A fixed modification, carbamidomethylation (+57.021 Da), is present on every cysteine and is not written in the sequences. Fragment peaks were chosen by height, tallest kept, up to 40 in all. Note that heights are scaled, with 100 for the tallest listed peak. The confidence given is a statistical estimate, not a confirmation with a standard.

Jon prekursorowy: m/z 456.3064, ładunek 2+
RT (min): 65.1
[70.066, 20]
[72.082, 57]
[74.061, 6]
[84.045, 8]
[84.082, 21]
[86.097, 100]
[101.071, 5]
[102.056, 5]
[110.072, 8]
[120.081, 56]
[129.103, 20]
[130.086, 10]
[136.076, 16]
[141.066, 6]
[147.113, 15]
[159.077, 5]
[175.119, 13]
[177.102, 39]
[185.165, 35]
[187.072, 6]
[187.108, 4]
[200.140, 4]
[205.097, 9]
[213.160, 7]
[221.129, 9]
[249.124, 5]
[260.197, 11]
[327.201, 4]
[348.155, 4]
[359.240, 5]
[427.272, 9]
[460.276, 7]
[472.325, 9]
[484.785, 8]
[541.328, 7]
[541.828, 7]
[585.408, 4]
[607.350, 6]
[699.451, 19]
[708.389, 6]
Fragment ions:
  72.08 imm. V
  86.10 imm. L/I
  175.12 y1
  185.17 a2
  213.16 b2
  327.20 b3
  359.24 y3
  472.33 y4
  585.41 y5
  699.45 y6
Possible sequences:
* LVNLLIAR, firm
Mass error: +2.0 ppm; Cleavages seen: 5 of 7; Source protein: Ribosomal protein S7 (rps7, G9FI85); Species: Phaeocystis antarctica; Order taken from the database: L1-V2, I6-A7

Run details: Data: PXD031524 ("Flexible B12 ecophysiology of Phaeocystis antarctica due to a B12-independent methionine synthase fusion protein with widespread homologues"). The sample originates from Phaeocystis antarctica. Tryptic digests of culture proteins; trap and C18 reverse-phase nano-LC (140 min gradient) on a Q Exactive Orbitrap, data-dependent top-10 MS2, label-free. The proteins were cleaved with trypsin. Mass spectrometer used: Q Exactive.